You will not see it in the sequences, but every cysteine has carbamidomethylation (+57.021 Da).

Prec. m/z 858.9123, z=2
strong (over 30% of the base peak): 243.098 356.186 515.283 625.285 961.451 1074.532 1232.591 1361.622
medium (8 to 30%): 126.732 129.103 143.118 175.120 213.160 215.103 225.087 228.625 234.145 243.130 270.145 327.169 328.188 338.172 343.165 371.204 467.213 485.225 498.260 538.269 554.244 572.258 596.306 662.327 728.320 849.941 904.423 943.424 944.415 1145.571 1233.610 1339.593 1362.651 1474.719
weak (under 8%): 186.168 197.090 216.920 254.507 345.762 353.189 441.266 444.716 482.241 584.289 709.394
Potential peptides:
#1 [+42.0106]-EAIESAIGGNAYQHSK (confidence 80%)
Measured neutral mass: 1715.810 Da
Explained peaks: 129.103 (y1-H2O), 215.103 (a2), 225.087 (b2-H2O), 234.145 (y2), 243.098 (b2), 328.188 (a3), 338.172 (b3-H2O), 353.189 (y3-H2O), 356.186 (b3), 371.204 (y3), 467.213 (b4-H2O), 482.241 (y4-NH3), 485.225 (b4), 554.244 (b5-H2O), 572.258 (b5), 625.285 (b6-H2O), 662.327 (y5), 904.423 (y8), 944.415 (y9-NH3), 961.451 (y9), 1074.532 (y10), 1145.571 (y11), 1232.591 (y12), 1474.719 (y14)

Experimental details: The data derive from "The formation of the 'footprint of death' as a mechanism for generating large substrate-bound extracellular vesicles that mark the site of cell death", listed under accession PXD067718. Organism(s): Homo sapiens. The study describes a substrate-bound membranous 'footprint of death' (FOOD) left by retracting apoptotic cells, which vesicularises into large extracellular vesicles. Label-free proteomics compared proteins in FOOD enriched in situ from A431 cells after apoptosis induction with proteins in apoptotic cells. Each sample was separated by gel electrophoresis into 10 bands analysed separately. Sample conditions: strain: A431; treatment: BH3-mimetic cocktail (ABT-737 plus S63845); dose: 2.5 µM ABT-737, 0.5 µM S63845. Proteins were digested with trypsin. Acquired on Orbitrap Eclipse with HCD.